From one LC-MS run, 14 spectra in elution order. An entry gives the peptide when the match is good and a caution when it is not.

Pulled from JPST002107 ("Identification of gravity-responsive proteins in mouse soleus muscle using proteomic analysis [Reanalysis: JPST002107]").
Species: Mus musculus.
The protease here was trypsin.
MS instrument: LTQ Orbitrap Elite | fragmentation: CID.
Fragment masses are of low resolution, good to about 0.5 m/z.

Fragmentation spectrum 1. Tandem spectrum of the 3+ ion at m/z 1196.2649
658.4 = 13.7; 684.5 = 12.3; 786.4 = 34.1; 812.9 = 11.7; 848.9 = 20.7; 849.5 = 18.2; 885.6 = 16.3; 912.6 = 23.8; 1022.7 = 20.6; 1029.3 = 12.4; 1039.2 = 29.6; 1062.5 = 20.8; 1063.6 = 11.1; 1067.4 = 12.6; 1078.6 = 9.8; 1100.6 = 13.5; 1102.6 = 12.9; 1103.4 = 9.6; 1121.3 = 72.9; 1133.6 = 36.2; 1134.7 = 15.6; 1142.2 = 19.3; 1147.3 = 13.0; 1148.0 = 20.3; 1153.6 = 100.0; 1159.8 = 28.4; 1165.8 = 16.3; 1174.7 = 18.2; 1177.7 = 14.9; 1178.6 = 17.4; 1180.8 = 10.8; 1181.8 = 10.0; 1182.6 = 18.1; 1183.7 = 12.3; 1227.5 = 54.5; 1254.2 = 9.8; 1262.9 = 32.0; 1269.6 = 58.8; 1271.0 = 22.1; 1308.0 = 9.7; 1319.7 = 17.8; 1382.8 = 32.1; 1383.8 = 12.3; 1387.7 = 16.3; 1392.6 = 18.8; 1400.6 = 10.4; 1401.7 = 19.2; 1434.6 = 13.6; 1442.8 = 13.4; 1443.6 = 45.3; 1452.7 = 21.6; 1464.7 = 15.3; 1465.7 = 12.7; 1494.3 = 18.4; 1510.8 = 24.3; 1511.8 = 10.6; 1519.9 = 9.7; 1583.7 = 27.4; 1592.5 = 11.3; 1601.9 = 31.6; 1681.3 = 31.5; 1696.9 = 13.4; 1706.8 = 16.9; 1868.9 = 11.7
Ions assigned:
658.4  y6
786.4  y7
885.6  y8
1022.7  y9
1182.6  y10
1269.6  y11
1382.8  y12
1510.8  y13
1696.9  y15
1868.9  y17
1078.6  y20++
1178.6  y22++
1227.5  y23++
1262.9  y24++
1387.7  y26++
1681.3  y31++
1121.3  y31+++
1153.6  y32+++
684.5  b6
1062.5  b9
1133.6  b10
1102.6  b21++
1400.6  b26++
1464.7  b27++
1706.8  b32++
1063.6  b9 M+1
1134.7  b10 M+1
1183.7  y10 M+1
1383.8  y12 M+1
1511.8  y13 M+1
Candidate peptides:
* KPPVFDQHLAPVTASEGDSVQLSC[Carbamidomethyl]HVQGSEPIR via the M+1 peak 0.85
* other 0.15
Bond coverage: 19 of 32

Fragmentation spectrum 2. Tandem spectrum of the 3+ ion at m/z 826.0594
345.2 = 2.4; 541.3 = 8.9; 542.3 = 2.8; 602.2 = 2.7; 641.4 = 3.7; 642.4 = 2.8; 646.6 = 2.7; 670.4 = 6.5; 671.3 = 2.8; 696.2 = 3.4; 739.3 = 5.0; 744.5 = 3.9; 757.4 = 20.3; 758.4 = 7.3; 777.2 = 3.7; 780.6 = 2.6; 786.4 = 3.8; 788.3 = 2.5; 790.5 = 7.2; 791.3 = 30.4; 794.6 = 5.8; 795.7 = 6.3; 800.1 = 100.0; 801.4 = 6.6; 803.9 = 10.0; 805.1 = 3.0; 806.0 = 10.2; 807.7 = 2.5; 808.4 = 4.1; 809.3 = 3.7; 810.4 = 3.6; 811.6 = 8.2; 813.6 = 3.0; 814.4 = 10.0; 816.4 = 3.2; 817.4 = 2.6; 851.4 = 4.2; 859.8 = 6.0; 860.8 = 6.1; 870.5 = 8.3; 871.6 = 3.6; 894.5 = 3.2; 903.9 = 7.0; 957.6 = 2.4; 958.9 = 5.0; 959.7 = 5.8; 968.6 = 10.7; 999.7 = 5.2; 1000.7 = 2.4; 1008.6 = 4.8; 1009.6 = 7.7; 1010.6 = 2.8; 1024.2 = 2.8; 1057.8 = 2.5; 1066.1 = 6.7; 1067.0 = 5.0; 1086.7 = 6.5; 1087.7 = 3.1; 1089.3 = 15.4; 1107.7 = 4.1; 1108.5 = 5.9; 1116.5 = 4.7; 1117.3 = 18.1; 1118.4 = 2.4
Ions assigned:
345.2  y3
541.3  y5
670.4  y6
757.4  y7
870.5  y8
1086.7  y10
803.9  b14++
903.9  b16++
968.6  b17++
1117.3  b20++
542.3  y5 M+1
671.3  y6 M+1
758.4  y7 M+1
871.6  y8 M+1
1087.7  y10 M+1
Candidate peptides:
* VKC[Carbamidomethyl]EN[Deamidated]LGGESEWSEISEPVTPK 0.45
* VKC[Carbamidomethyl]ENLGGESEWSEISEPVTPK via the M+1 peak 0.15
* other 0.40

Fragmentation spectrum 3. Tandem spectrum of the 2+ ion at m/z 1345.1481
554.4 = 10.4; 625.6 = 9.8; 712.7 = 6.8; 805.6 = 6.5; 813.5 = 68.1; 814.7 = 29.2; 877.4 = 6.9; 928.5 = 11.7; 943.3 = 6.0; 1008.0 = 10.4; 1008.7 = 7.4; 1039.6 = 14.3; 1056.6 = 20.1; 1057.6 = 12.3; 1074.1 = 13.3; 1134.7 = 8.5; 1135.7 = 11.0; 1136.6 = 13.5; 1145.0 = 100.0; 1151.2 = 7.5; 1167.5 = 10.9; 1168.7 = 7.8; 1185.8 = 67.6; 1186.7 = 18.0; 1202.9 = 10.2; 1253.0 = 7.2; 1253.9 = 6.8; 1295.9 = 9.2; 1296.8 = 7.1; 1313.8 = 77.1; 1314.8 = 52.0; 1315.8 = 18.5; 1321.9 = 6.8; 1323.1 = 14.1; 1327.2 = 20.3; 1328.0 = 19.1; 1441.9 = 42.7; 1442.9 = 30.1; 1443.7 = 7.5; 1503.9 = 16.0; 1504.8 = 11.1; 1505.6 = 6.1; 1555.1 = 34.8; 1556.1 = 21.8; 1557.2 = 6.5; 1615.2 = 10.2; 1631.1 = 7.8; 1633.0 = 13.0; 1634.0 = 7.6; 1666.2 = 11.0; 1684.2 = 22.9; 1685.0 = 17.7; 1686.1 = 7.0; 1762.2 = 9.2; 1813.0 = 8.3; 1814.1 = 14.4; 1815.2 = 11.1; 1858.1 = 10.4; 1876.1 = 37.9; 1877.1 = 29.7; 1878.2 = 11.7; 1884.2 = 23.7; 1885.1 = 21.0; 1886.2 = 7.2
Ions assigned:
554.4  y4
625.6  y5
712.7  y6
813.5  y7
928.5  y8
1057.6  y9
1186.7  y10
1314.8  y11
1442.9  y12
1685.0  y14
1814.1  y15
943.3  y16++
1008.7  y17++
1074.1  y18++
1145.0  y20++
1202.9  y21++
805.6  b8
1134.7  b11
1503.9  b14
1633.0  b15
1039.6  y9-H2O
814.7  y7 M+1
1315.8  y11 M+1
1443.7  y12 M+1
1504.8  b14 M+1
1634.0  b15 M+1
1686.1  y14 M+1
1815.2  y15 M+1
Candidate peptides:
* AITDAAMMAEELKKEQ[Deamidated]DTSAHLER 0.30
* other 0.70

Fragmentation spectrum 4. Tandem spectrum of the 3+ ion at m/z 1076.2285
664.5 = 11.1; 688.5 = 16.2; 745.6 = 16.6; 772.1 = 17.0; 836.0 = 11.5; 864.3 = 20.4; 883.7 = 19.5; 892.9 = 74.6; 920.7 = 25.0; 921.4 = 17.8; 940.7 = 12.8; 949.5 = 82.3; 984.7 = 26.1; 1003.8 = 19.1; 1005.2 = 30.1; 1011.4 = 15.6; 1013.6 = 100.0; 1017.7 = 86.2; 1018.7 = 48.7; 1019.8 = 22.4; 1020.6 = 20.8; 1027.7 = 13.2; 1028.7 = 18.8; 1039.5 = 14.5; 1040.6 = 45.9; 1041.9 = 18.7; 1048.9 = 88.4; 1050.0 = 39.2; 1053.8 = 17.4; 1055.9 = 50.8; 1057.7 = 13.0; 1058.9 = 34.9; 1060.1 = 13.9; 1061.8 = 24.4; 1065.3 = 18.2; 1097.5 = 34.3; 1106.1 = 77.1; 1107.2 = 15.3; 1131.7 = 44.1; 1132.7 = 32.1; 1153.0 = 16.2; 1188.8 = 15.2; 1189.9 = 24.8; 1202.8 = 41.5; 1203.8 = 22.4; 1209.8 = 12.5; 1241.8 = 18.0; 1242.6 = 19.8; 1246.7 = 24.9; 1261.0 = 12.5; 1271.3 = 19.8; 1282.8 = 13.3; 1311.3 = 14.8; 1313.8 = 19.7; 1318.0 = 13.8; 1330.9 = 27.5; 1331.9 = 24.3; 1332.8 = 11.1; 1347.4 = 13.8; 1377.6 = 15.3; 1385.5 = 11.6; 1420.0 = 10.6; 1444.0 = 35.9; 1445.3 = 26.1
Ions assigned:
984.7  y19++
1048.9  y20++
836.0  b16++
892.9  b18++
1055.9  b21++
Candidate peptides:
* ASDETGFIAVHKATEIGGILVNTPEDPNLSK via the M+3 peak 0.35
* ASDETGFIAVHKATEIGGILVNTPEDPN[Deamidated]LSK via the M+2 peak 0.05
* other 0.60

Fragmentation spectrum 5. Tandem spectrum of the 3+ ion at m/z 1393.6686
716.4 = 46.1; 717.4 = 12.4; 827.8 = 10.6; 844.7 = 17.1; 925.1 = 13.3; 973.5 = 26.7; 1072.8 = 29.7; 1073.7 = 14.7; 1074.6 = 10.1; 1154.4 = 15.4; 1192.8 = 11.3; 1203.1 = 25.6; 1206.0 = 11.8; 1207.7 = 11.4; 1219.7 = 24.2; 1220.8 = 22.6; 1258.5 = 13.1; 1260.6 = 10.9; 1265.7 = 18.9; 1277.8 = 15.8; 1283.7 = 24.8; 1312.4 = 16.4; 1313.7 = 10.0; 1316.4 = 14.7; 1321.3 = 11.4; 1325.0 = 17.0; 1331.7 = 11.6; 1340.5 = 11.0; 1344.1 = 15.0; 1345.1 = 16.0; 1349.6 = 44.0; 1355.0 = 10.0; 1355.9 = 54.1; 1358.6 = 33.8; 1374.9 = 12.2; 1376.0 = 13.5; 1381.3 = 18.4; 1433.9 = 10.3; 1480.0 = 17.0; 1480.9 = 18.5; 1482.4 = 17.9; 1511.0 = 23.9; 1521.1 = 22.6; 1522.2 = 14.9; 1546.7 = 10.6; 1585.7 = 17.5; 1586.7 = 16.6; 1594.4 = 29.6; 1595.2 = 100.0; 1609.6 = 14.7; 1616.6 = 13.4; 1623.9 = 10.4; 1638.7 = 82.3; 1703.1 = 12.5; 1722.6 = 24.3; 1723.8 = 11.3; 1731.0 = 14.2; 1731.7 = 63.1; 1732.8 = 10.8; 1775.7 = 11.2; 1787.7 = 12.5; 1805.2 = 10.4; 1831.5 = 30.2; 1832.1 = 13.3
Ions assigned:
716.4  y7
844.7  y8
1072.8  y10
1219.7  y11
1433.9  y13
1521.1  y14
925.1  y17++
1203.1  y22++
1260.6  y23++
1325.0  y24++
1482.4  y27++
1511.0  y28++
1546.7  y29++
1595.2  y30++
1638.7  y31++
1703.1  y32++
1731.7  y33++
1831.5  y35++
1480.9  b28++
1321.3  b25-H2O++
973.5  y9 or b9-H2O
717.4  y7 M+1
1073.7  y10 M+1
1220.8  y11 M+1
1522.2  y14 M+1
Candidate peptides:
* DSEWSLGESPAGGEEQDKQNAN[Deamidated]SQLSTLFVEKPQTGSVK 0.30
* DSEWSLGESPAGGEEQDKQ[Deamidated]NANSQLSTLFVEKPQTGSVK 0.25
* DSEWSLGESPAGGEEQDKQN[Deamidated]ANSQLSTLFVEKPQTGSVK 0.15
* DSEWSLGESPAGGEEQ[Deamidated]DKQNANSQLSTLFVEKPQTGSVK 0.10
* other 0.20

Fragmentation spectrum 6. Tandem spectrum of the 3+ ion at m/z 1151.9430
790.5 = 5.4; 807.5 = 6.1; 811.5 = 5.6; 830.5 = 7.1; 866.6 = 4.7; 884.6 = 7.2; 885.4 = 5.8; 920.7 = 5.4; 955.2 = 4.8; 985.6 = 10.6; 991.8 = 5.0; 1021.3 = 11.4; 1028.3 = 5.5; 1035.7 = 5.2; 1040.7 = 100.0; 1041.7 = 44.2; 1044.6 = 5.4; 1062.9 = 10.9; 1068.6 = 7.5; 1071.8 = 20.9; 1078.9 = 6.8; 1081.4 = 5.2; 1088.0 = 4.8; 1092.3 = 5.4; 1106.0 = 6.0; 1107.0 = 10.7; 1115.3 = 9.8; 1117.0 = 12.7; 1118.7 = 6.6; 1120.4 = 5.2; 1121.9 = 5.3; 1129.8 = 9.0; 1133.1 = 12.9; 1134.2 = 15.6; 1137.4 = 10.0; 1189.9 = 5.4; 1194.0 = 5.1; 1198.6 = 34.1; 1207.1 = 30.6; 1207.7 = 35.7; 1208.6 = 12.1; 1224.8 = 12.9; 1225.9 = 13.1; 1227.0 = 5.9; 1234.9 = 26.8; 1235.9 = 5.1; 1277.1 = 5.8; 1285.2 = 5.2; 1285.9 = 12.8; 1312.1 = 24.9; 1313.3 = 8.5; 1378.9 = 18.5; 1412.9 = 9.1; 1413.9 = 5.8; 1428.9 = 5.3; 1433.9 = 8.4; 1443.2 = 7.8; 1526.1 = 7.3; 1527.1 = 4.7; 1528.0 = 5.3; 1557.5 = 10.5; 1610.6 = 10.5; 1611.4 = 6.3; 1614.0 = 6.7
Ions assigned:
830.5  y8
1040.7  y10
1224.8  y12
1412.9  y14
1614.0  y16
807.5  y16++
1234.9  y23++
1285.2  y24++
884.6  b8
985.6  b9
811.5  b14++
920.7  b16++
1021.3  b18++
1071.8  b19++
1115.3  b20++
1207.1  b22++
1610.6  b30++
1225.9  y23-H2O++
866.6  b8-H2O
1041.7  y10 M+1
1413.9  y14 M+1
Candidate peptides:
* VLKEVESVTPEHC[Carbamidomethyl]IFASNTSALPINQIAAVSK via the M+1 peak 0.60
* VLKEVESVTPEHC[Carbamidomethyl]IFASN[Deamidated]TSALPINQIAAVSK 0.15
* other 0.25

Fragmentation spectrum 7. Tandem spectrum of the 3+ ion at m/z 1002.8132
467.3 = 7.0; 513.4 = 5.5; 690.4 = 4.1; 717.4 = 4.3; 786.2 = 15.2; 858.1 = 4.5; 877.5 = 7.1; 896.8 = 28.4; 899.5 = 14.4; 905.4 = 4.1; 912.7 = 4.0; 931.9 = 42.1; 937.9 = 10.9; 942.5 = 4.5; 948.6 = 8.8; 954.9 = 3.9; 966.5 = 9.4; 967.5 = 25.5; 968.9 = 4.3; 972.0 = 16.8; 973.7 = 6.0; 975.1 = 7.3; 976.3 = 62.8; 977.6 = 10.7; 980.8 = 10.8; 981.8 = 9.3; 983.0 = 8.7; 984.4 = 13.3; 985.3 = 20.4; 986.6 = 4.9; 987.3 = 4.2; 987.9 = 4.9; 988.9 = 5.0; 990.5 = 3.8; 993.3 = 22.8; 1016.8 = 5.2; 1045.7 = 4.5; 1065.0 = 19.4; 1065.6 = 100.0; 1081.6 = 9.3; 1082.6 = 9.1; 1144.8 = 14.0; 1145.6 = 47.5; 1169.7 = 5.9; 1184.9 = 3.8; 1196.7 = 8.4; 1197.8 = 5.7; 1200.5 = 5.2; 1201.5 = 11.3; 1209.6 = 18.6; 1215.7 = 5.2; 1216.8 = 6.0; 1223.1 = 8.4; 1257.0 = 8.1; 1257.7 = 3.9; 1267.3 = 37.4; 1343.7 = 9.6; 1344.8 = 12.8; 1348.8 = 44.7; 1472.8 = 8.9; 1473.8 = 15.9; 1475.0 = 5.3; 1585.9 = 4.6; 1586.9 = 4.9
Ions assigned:
467.3  y7++
896.8  y15++
931.9  y16++
1065.6  y19++
1145.6  y20++
1209.6  y21++
1267.3  y22++
1348.8  y23++
899.5  y23+++
948.6  y24+++
717.4  b5
877.5  b6
1215.7  b10
980.8  b17++
972.0  b17-H2O++
786.2  y13++ or b14-H2O++
Candidate peptides:
* YFYDQC[Carbamidomethyl]PAVAGYGPIEQ[Deamidated]LPDYNRIR 0.55
* YFYDQC[Carbamidomethyl]PAVAGYGPIEQLPDYN[Deamidated]RIR 0.20
* other 0.25

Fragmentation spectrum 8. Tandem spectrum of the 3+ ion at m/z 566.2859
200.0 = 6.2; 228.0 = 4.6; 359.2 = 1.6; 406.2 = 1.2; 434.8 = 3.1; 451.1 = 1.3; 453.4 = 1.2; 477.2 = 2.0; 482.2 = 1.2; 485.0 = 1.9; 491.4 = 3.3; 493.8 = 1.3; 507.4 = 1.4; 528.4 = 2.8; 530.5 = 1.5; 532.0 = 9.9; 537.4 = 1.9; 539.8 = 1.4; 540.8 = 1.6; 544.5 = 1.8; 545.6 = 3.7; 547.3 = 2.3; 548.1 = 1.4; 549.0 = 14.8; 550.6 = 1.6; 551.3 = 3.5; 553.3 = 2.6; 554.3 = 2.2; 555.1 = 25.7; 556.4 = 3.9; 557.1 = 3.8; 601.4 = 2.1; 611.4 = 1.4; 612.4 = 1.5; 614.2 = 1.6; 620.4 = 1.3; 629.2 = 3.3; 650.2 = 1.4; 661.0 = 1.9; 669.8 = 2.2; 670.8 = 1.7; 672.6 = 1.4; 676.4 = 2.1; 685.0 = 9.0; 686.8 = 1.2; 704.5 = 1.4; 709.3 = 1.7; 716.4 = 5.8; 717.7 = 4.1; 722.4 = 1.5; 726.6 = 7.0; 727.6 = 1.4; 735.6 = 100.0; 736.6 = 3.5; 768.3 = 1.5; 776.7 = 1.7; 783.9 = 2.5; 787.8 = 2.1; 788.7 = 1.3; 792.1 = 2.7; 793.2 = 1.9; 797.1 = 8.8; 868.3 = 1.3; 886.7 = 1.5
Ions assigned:
601.4  y5
716.4  y6
685.0  y12++
735.6  y13++
792.1  y14++
491.4  b9++
549.0  b10++
669.8  b12++
Candidate peptides:
* NLTEEMAGLDEIIVK, carrying a sodium ion in place of a proton (+21.982 Da) at an undetermined site 0.90

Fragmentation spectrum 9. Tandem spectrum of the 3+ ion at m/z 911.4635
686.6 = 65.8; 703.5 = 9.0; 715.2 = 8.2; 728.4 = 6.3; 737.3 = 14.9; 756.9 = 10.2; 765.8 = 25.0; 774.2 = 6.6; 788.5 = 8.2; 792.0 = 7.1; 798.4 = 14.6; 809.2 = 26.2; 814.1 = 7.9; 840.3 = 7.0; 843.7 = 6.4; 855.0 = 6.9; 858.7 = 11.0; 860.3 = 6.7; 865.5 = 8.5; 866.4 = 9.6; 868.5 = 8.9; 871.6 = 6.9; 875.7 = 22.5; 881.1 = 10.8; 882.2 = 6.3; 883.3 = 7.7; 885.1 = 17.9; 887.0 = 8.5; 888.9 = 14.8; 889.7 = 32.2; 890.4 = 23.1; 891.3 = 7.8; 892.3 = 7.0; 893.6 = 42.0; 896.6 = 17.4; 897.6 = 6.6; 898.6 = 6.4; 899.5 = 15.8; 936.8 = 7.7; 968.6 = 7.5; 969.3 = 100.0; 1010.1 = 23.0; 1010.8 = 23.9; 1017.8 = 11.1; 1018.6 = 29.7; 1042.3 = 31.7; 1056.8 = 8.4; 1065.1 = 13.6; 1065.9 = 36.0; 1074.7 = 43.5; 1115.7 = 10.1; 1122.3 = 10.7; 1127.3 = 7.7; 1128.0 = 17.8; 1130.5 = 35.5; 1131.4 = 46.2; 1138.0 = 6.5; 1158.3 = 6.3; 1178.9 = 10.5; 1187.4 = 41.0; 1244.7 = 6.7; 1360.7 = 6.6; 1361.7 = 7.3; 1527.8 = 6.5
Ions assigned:
703.5  y5
686.6  y11++
737.3  y12++
765.8  y13++
809.2  y14++
865.5  y15++
1010.1  y17++
1130.5  y19++
1187.4  y20++
792.0  y20+++
1115.7  b10
1360.7  b13
1065.1  y18-H2O++
Candidate peptides:
* GSDVILQC[Carbamidomethyl]EISGTPPFEVVWVKDR via the M+1 peak 0.85
* other 0.15
Bond coverage: 9 of 23

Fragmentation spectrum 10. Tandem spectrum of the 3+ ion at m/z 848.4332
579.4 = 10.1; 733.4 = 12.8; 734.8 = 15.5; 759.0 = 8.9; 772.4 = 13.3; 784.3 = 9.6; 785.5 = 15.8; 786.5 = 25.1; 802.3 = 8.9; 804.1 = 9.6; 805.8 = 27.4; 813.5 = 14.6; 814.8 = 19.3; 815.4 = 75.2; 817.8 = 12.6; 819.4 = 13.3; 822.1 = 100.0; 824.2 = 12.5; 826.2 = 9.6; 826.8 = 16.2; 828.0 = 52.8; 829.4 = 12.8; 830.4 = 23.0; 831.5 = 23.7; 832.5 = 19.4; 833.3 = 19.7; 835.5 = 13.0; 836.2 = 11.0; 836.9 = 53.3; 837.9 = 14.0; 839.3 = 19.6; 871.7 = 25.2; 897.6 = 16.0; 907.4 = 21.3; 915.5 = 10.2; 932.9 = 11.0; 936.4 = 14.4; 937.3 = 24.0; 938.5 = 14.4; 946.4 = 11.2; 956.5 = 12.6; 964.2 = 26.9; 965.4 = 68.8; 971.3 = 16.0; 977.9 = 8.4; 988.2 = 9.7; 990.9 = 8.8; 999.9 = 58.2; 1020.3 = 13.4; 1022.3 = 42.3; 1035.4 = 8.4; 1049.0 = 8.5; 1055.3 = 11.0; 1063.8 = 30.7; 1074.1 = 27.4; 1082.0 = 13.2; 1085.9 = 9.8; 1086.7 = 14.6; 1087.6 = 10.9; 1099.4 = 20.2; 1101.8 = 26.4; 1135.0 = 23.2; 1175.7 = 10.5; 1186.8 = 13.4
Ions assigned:
1175.7  y9
786.5  y12++
871.7  y14++
999.9  y17++
1063.8  y18++
1099.4  y19++
802.3  b8
784.3  b8-H2O
915.5  b9 or y7-H2O
964.2  y16++ or b17++
Candidate peptides:
* QFAAQANAIGPWIQNK[Carbamidomethyl]MEEIAR 0.30
* QFAAQANAIGPWIQNKM[Carbamidomethyl]EEIAR 0.20
* QFAAQANAIGPWIQNKME[Carbamidomethyl]EIAR 0.10
* QFAAQANAIGPWIQNKMEE[Carbamidomethyl]IAR 0.10
* other 0.30

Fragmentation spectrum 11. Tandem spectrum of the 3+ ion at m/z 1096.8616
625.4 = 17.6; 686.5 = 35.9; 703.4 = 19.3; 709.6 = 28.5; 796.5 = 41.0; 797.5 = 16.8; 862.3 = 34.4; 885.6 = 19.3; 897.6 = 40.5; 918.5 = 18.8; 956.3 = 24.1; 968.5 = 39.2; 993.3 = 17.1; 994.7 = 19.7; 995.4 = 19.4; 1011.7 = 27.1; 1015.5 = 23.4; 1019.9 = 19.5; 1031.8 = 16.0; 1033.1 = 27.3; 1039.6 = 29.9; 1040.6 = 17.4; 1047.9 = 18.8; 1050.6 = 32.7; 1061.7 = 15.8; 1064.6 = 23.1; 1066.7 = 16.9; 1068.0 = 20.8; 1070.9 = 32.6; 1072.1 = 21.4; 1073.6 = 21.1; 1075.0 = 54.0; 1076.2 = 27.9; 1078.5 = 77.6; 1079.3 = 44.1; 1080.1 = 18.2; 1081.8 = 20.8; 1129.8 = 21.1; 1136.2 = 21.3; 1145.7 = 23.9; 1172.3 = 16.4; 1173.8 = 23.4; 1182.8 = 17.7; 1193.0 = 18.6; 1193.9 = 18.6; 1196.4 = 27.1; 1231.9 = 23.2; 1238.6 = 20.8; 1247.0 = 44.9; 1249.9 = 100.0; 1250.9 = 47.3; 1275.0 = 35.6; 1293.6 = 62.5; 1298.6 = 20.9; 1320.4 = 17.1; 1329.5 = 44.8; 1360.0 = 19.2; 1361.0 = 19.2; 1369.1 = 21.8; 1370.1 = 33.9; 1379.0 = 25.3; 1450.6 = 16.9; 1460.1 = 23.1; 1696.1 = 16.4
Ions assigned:
709.6  y6
796.5  y7
897.6  y8
968.5  y9
1039.6  y10
1249.9  y12
625.4  y12++
862.3  y16++
918.5  y17++
1193.9  y21++
1293.6  y23++
1329.5  y24++
703.4  b7
1031.8  b10
1696.1  b15
956.3  b17++
1247.0  b23++
1370.1  b26++
1320.4  y24-H2O++
686.5  b7-NH3
885.6  b9-H2O
1011.7  b18-H2O++
1129.8  y20++ or b11-NH3
1379.0  y25++ or y13
1040.6  y10 M+1
1250.9  y12 M+1
Candidate peptides:
* GSLFQVASLQDC[Carbamidomethyl]FLQ[Deamidated]QSEPLAATSTGDFNR 0.55
* GSLFQVASLQDC[Carbamidomethyl]FLQQSEPLAATSTGDFNR via the M+1 peak 0.20
* GSLFQVASLQDC[Carbamidomethyl]FLQQ[Deamidated]SEPLAATSTGDFNR 0.15

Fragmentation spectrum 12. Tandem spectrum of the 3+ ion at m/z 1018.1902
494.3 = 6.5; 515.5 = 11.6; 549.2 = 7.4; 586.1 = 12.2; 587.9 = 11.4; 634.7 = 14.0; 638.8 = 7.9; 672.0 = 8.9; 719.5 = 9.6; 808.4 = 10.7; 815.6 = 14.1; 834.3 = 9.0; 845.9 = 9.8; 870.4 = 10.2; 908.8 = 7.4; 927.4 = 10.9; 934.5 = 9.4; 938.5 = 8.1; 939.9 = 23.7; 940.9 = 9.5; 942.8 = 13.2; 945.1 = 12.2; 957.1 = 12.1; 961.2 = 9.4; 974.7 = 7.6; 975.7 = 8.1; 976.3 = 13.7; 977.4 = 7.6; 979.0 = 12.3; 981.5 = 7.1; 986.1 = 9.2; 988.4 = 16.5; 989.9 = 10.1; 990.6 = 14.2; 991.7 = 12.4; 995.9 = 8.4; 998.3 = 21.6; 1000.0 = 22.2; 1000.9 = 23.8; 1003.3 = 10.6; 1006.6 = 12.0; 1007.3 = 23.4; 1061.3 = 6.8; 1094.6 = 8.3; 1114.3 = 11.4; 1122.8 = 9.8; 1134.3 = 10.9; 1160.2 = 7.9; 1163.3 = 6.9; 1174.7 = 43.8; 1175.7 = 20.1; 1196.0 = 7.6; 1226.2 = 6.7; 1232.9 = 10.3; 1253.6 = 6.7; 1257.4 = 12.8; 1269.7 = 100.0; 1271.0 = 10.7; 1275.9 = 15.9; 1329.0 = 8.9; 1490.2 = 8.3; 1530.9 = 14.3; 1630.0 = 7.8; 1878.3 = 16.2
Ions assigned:
515.5  y5
1174.7  y11
587.9  y11++
1275.9  y12
638.8  y12++
1000.9  y18++
1122.8  y20++
1530.9  b14
1630.0  b15
815.6  b15++
939.9  b17++
988.4  b18++
834.3  y15-H2O++
494.3  b5-NH3
1175.7  y11 M+1
Candidate peptides:
* LVIANALIEDEGEYVFTPDAYNVPLSAK via the M+1 peak 0.40
* LVIAN[Deamidated]ALIEDEGEYVFTPDAYNVPLSAK 0.20
* LVIANALIEDEGEYVFTPDAYN[Deamidated]VPLSAK 0.05
* other 0.35

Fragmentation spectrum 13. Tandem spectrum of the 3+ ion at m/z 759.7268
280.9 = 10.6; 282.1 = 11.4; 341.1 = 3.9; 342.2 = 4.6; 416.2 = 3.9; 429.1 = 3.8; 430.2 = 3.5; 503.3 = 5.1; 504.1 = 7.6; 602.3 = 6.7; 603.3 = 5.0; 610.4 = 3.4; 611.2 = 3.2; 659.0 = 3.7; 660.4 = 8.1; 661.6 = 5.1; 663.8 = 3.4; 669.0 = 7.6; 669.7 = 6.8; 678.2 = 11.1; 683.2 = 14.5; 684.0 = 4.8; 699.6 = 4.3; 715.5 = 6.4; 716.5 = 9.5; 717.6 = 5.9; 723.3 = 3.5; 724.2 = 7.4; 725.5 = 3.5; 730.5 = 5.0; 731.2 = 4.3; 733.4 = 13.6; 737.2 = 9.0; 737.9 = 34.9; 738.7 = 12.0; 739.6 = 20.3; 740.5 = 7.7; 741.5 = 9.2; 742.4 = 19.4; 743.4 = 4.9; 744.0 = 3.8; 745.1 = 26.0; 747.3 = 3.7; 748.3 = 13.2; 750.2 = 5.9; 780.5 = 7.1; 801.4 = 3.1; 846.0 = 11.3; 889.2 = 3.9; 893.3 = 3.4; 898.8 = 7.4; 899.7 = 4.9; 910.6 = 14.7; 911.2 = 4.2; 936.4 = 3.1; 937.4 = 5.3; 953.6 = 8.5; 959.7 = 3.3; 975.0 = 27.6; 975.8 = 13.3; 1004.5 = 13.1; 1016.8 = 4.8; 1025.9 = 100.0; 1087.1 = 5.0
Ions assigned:
716.5  y12++
780.5  y14++
846.0  y15++
910.6  y16++
975.0  y17++
1025.9  y18++
745.1  y13++ or b14++
Candidate peptides:
* NLTEEMAGLDETIAKLTK[Carbamyl]EK 0.15
* NLTEEMAGLDETIAKLTKEK[Carbamyl] 0.15
* NLTEEMAGLDETIAK[Carbamyl]LTKEK 0.10
* other 0.60

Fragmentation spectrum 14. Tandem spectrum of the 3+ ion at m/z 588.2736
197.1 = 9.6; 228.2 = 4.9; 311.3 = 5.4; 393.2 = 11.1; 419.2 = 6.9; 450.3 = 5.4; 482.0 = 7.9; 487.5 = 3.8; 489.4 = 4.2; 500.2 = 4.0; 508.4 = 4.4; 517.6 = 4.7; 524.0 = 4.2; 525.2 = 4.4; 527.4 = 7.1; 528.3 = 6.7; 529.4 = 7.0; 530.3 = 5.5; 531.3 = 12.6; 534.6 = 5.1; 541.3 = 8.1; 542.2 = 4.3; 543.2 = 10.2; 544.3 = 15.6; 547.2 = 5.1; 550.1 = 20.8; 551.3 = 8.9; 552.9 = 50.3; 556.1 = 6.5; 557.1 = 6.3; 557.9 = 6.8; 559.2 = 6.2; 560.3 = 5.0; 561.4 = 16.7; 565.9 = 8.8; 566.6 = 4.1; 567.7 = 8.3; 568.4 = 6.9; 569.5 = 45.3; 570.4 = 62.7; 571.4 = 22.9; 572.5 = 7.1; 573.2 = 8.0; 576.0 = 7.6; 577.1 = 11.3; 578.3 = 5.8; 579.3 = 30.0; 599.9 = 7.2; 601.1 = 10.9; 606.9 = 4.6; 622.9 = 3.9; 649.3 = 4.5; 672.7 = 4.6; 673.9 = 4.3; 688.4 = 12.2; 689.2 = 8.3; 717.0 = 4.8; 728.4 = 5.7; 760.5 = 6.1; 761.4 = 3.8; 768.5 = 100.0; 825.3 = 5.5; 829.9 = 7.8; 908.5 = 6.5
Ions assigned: none
Candidate peptides: no confident match